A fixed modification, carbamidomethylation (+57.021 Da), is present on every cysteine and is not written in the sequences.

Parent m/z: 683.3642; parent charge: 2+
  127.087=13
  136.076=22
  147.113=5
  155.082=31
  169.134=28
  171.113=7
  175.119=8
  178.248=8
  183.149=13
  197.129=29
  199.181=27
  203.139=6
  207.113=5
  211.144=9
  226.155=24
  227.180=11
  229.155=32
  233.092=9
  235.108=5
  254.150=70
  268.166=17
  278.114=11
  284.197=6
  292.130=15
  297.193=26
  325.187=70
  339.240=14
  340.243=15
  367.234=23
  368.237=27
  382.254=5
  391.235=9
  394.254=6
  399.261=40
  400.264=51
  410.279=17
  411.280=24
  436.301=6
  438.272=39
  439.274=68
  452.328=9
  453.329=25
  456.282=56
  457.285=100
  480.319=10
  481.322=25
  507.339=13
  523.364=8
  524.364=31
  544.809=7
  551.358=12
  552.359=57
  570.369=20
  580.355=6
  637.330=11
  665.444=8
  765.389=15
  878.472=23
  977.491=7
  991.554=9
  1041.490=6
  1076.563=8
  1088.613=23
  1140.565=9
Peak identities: 175.119 = y1 +R, 637.330 = y5, 765.389 = y6 +Q, 878.472 = y7 +L, 991.554 = y8 +L, 1088.613 = y9 +P, 544.809 = y9++, 278.114 = b2 +YN, 136.076 = immonium Y
ID: YNPLLQYGLER (prob. 90%)
Mass error: +3.7 ppm
Intensity explained: 10%
Backbone bonds with an ion: 6 of 10
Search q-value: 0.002

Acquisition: The sample was prepared from Moorella thermoacetica ATCC 39073. The peptides come from proteins digested with trypsin. The mass spectrometer used was Orbitrap Fusion Lumos, with HCD as the fragmentation method.